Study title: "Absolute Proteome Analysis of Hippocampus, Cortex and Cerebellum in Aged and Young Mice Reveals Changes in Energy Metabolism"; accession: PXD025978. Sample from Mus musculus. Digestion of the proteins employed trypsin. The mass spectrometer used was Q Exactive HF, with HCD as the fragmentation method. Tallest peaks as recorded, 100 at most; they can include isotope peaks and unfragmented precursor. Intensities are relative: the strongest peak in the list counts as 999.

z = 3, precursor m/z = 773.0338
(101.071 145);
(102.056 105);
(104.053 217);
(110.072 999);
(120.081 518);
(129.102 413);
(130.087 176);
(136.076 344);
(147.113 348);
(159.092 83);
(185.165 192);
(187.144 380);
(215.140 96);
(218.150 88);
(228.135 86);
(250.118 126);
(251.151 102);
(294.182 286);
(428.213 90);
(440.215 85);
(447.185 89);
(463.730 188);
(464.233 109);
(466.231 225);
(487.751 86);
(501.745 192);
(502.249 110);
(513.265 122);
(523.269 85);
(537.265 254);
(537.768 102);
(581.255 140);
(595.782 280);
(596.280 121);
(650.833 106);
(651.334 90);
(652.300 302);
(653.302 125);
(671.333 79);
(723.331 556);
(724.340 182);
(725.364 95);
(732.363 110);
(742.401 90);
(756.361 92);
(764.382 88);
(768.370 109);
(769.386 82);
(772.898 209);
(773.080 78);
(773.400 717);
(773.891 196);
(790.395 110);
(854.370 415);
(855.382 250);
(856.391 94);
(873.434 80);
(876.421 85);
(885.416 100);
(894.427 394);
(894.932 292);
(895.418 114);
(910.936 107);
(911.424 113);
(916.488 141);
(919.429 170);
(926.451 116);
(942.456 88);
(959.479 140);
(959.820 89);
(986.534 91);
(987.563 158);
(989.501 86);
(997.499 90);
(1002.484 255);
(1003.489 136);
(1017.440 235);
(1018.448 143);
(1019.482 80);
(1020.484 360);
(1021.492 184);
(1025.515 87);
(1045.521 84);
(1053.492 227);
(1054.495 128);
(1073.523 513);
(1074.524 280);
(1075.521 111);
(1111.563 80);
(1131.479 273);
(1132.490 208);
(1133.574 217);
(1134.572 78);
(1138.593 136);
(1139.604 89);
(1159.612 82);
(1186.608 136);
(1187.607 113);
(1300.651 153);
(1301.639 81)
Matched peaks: 147.113 y1 +K, 294.182 y2 +F, 466.231 y4 +GD, 581.255 y5 +D, 652.300 y6 +A, 723.331 y7 +A, 854.370 y8 +M, 1017.440 y9 +Y, 1131.479 y10 +N, 742.401 b6, 873.434 b7 +M, 1002.484 b8 +E, 501.745 b8++, 1073.523 b9 +A, 537.265 b9++, 1186.608 b10 +I, 1300.651 b11 +N, 650.833 b11++, 732.363 b12++ +Y, 129.102 y1-H2O, 130.087 y1-NH3, 1045.521 a9, 428.213 internal-EAIN, 102.056 imm(E), 104.053 imm(M), 120.081 imm(F), 136.076 imm(Y), 502.249 b8++ M+1, 537.768 b9++ M+1, 651.334 b11++ M+1, 653.302 y6 M+1, 724.340 y7 M+1, 1003.489 b8 M+1, 1018.448 y9 M+1, 1074.524 b9 M+1, 1075.521 b9 M+2, 1132.490 y10 M+1, 1187.607 b10 M+1
Proposed peptides:
  FPNRLNMEAINYMAADGDFK (prob. 99%)
Modified residues: none
Elemental formula: C102H153N27O31S2
Calculated monoisotopic mass: 2316.0667 Da
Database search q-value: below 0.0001
Protein match: Galectin-1 (Lgals1, P16045)
Species: Mus musculus
Order not fixed by the main ion series: F1-N6, G17-D18
Apparently also in the isolation window: KM[Oxidation]DEYVASLHLPSFDAHLTELTDDQAK [z=4] - 218.150 y2, 790.395 y7, 1020.484 y9, 1053.492 b9, 1133.574 y10